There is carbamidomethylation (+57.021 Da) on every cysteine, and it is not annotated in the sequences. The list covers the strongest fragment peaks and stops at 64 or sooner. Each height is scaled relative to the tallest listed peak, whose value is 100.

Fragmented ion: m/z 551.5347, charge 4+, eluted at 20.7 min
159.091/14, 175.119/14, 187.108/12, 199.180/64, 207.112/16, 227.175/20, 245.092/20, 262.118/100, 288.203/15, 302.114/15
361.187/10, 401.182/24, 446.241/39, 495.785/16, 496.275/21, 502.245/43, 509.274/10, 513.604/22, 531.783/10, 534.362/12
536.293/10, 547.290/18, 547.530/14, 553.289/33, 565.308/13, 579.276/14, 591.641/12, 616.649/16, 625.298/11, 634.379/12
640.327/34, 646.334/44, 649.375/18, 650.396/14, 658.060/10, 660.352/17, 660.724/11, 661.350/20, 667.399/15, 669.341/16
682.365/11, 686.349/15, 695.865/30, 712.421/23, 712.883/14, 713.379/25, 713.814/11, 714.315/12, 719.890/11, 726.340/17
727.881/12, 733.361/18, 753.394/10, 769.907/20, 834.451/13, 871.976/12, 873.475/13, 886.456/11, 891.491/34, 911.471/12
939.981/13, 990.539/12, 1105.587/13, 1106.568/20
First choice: no reliable match
Measured neutral mass: 2202.110 Da

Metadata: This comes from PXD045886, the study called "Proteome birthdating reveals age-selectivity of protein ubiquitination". The sample was obtained from Homo sapiens. For digestion, trypsin was used. Tandem mass spectra were obtained on Orbitrap Fusion Lumos by means of HCD fragmentation.